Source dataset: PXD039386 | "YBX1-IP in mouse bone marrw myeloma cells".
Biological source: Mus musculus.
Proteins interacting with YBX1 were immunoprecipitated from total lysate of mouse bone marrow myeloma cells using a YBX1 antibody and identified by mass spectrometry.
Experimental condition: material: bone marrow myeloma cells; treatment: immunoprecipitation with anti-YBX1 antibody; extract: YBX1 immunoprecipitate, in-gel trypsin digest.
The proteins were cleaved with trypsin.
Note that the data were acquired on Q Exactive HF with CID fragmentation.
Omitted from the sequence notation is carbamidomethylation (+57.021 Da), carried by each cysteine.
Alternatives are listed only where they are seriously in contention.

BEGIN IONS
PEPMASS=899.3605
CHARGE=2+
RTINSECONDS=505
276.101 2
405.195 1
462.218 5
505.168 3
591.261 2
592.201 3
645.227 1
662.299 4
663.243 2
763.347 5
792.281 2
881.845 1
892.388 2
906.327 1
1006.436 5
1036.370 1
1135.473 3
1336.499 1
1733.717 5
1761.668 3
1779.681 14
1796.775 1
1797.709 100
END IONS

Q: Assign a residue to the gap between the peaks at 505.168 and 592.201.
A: The difference is 87.033, which corresponds to serine (S), residue mass 87.032.

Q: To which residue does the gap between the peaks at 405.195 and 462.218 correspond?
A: Observed 57.023, residue mass 57.021, matched to glycine (G).

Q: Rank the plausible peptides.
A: {"M(ox)QNDSAENETAEGEEK": "99%"}

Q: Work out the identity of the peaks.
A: 276.101 -> b2+ | 405.195 -> y3+ | 462.218 -> y4+ | 505.168 -> b4+ | 591.261 -> y5+ | 592.201 -> b5+ | 645.227 -> b6-H2O+ | 662.299 -> y6+ | 663.243 -> b6+ | 763.347 -> y7+ | 792.281 -> b7+ | 892.388 -> y8+ | 906.327 -> b8+ | 1006.436 -> y9+ | 1135.473 -> y10+ | 1336.499 -> b12+ | 1797.709 -> parent+